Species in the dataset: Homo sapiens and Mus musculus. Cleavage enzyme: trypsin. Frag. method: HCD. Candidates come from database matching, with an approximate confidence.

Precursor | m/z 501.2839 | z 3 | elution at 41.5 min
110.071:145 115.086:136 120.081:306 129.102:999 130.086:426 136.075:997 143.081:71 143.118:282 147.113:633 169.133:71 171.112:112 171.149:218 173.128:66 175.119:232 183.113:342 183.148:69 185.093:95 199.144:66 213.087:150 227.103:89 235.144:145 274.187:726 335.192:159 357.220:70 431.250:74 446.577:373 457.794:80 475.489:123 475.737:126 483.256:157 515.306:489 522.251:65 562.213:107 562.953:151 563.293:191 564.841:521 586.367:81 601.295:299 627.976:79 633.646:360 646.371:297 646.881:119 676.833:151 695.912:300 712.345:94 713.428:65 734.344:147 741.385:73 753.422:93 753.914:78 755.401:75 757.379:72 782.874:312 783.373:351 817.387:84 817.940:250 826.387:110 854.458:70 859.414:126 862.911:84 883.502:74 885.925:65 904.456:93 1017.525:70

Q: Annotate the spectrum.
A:
- y1, 147.113
- y7 2+, 457.794
- y8 2+, 515.306
- y9 2+, 564.841
- y10 2+, 646.371
- y10 3+, 431.250
- y11 2+, 695.912
- y1-H2O, 129.102
- y1-NH3, 130.086
- a2, 183.113
- immonium Y, 136.075

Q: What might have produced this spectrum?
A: (-17.03)-QVYVDRLQELKK
Estimated confidence: 99%